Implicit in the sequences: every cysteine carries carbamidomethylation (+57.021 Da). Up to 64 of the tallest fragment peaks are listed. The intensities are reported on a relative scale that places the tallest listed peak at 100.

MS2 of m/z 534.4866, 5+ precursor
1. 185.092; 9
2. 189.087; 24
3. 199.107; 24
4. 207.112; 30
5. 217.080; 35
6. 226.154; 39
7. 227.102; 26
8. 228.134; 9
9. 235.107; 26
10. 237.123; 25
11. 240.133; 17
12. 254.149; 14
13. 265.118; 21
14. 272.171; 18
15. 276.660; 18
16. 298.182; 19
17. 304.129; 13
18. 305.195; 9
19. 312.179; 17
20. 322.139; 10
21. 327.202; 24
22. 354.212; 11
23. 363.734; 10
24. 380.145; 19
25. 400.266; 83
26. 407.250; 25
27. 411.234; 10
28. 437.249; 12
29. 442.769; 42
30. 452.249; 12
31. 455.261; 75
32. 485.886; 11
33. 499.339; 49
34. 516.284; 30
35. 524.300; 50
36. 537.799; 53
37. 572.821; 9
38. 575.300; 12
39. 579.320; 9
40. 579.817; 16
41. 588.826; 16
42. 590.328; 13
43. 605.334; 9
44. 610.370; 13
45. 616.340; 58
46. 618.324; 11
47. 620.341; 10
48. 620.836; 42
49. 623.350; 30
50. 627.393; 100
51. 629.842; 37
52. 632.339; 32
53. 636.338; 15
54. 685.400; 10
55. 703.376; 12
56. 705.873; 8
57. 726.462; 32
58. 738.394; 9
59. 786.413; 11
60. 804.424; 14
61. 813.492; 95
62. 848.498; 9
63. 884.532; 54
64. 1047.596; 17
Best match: TPKQPAPKPEPSFSEYASVQVPRK
Certainty: almost certain
Calculated mass: 2667.4021 Da | Precursor error: -2.0 ppm | From protein: Tyrosine-protein phosphatase non-receptor type substrate 1 (SIRPA, P78324) | Position in protein: 481-504 | Organism: Homo sapiens
Assignments:
1. 185.092; 9 PS internal
2. 189.087; 24 SE-CO internal
3. 199.107; 24 b2
4. 207.112; 30 SF-CO internal
5. 217.080; 35 SE internal
6. 226.154; 39 PK internal
7. 227.102; 26 PE internal
8. 228.134; 9 b4++
9. 235.107; 26 SF internal
10. 237.123; 25 ?
11. 240.133; 17 ?
12. 254.149; 14 ?
13. 265.118; 21 ?
14. 272.171; 18 ?
15. 276.660; 18 b5++
16. 298.182; 19 ?
17. 304.129; 13 SFS-H2O internal
18. 305.195; 9 ?
19. 312.179; 17 b6++
20. 322.139; 10 SFS internal
21. 327.202; 24 b3
22. 354.212; 11 PKQ internal
23. 363.734; 10 y6++
24. 380.145; 19 SEY internal
25. 400.266; 83 y3
26. 407.250; 25 y7++
27. 411.234; 10 ?
28. 437.249; 12 b4-H2O
29. 442.769; 42 y8++
30. 452.249; 12 PKPE internal
31. 455.261; 75 b4
32. 485.886; 11 ?
33. 499.339; 49 y4
34. 516.284; 30 ?
35. 524.300; 50 y9++
36. 537.799; 53 b10++
37. 572.821; 9 ?
38. 575.300; 12 ?
39. 579.320; 9 ?
40. 579.817; 16 y10-H2O++
41. 588.826; 16 y10++
42. 590.328; 13 ?
43. 605.334; 9 b6-H2O
44. 610.370; 13 y5-NH3
45. 616.340; 58 ?
46. 618.324; 11 ?
47. 620.341; 10 PAPKPE internal
48. 620.836; 42 b12-H2O++
49. 623.350; 30 b6
50. 627.393; 100 y5
51. 629.842; 37 b12++
52. 632.339; 32 y11++
53. 636.338; 15 PKPEPS internal
54. 685.400; 10 ?
55. 703.376; 12 b13++
56. 705.873; 8 y12++
57. 726.462; 32 y6
58. 738.394; 9 ?
59. 786.413; 11 ?
60. 804.424; 14 ?
61. 813.492; 95 y7
62. 848.498; 9 b8
63. 884.532; 54 y8
64. 1047.596; 17 y9

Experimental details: The origin of the sample is Homo sapiens. Conditions of this sample: clinical group: rheumatoid arthritis; material: CD14+ monocytes; method: LC-MS/MS Q Exactive. For digestion, trypsin was used. MS/MS fragmentation: HCD.